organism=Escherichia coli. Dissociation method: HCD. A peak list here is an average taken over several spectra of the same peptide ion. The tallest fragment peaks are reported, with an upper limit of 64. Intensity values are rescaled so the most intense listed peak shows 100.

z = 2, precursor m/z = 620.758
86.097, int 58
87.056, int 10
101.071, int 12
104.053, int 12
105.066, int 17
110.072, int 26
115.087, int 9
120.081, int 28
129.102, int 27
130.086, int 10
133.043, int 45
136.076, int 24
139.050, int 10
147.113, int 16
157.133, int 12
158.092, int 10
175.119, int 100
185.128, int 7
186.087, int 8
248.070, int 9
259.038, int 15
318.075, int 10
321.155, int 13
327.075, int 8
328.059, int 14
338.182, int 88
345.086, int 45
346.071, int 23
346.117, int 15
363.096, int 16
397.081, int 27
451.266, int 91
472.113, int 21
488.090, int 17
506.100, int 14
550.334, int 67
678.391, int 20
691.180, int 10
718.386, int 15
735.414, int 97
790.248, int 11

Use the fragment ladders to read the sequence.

Precursor m/z = 620.758, charge = 2+, neutral mass = 1239.501 Da.

For the y series, read from the C-terminus and start from water plus a proton (19.018):
y1 175.119: +156.101 = R
y2 338.182: +163.063 = Y
y3 451.266: +113.084 = L/I
y4 550.334: +99.068 = V
y5 678.391: +128.057 = Q
y6 735.414: +57.023 = G
The gap from the last y ion to the whole peptide (MH+) is 505.09, which corresponds to a gap, not read here

b series, read from the N-terminus, starting from a proton (1.007):
b? 259.038: +258.031 = a gap, not read here
b? 346.071: +87.033 = S
b? 506.100: +160.029 = a gap that could be C + G
b? 691.180: +185.080 = a gap that could be A + N, or G + Q
b? 790.248: +99.068 = V
Step from the final b ion to the whole peptide (MH+ - H2O): 432.25 = a gap, not read here

From these steps alone: [gap 258.031]S[gap 160.029]GQVLYR. Mass does not tell L from I, so L stands for either.

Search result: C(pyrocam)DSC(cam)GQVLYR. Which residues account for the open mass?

- C(pyrocam)D: calculated 258.031, observed 258.031
- C(cam): calculated 160.031, observed 160.029
Total: 1239.501 Da calculated, 1239.501 Da from the precursor.

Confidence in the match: confident
Peak identities: y1 at 175.119, y2 at 338.182, y3 at 451.266, y4 at 550.334, y5 at 678.391, y6 at 735.414, b2 at 259.038, b3 at 346.071, b4 at 506.100, b6 at 691.180, b7 at 790.248, y1-NH3 at 158.092, y2-NH3 at 321.155, y6-NH3 at 718.386, b3-H2O at 328.059, b4-H2O at 488.090, a3 at 318.075, GQ internal at 186.087, SC(cam) internal at 248.070, DSC(cam)-H2O internal at 345.086, C(cam)GQ internal at 346.117, DSC(cam) internal at 363.096, imm L/I at 86.097, imm Q at 101.071, imm C(cam) at 133.043, imm Y at 136.076